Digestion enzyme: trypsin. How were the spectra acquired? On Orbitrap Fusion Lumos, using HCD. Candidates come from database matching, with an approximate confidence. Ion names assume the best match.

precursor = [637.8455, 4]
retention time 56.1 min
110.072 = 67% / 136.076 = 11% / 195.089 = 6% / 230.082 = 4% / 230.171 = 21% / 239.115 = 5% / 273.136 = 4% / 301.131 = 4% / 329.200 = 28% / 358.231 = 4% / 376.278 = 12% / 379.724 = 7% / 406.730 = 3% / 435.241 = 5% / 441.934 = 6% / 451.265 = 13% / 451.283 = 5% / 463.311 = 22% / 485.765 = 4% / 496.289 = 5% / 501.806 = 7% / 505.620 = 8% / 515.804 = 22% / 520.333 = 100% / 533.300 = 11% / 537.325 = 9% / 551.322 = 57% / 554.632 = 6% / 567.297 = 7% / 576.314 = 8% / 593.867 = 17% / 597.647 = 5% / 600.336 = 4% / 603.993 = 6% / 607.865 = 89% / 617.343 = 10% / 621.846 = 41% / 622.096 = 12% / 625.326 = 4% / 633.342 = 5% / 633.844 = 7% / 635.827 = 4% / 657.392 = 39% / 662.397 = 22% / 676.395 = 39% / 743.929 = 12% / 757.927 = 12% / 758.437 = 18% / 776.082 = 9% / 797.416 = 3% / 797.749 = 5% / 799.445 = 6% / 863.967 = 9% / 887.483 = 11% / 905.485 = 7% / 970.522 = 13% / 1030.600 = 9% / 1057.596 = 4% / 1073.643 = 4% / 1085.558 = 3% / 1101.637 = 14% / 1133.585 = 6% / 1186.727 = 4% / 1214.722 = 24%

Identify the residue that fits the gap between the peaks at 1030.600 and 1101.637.
Taking the difference yields 71.037, in agreement with alanine (A), residue mass 71.037.

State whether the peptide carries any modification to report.
Yes. Reportable: a TMT 6/10/11-plex tag on the N-terminus, a TMT 6/10/11-plex tag on K2, oxidation on M10 and a TMT 6/10/11-plex tag on K16.

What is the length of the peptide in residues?
The peptide has 16 residues.

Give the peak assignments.
| m/z | ion |
|---|---|
| 110.07 | immonium H |
| 136.08 | immonium Y |
| 195.09 | int HG |
| 230.17 | intact tag |
| 239.12 | int TH |
| 273.14 | int HY-CO |
| 301.13 | int HY |
| 329.20 | y4(2+) |
| 358.23 | b1 |
| 376.28 | y1 |
| 379.72 | y5(2+) |
| 435.24 | y6-H2O(2+) |
| 451.27 | b8(3+) |
| 451.28 | b4(2+) |
| 463.31 | y2 |
| 505.62 | b9(3+) |
| 515.80 | b5(2+) |
| 520.33 | y3 |
| 551.32 | b6(2+) |
| 554.63 | b10(3+) |
| 597.65 | b11(3+) |
| 607.87 | b7(2+) |
| 621.85 | p-CH4SO(4+) |
| 622.10 | p-CH4SO(4+) 13C |
| 633.34 | p-H2O(4+) |
| 657.39 | y4 |
| 676.40 | b8(2+) |
| 757.93 | b9(2+) |
| 758.44 | y5 |
| 887.48 | y6 |
| 970.52 | y7-CH4SO |
| 1030.60 | b5 |
| 1073.64 | a6 |
| 1101.64 | b6 |
| 1133.59 | y8-CH4SO |
| 1186.73 | a7 |
| 1214.72 | b7 |

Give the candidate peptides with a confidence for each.
* [TMT6plex]-QK[TMT6plex]GEEALHYM[Oxidation]ETHGSK[TMT6plex] [99%]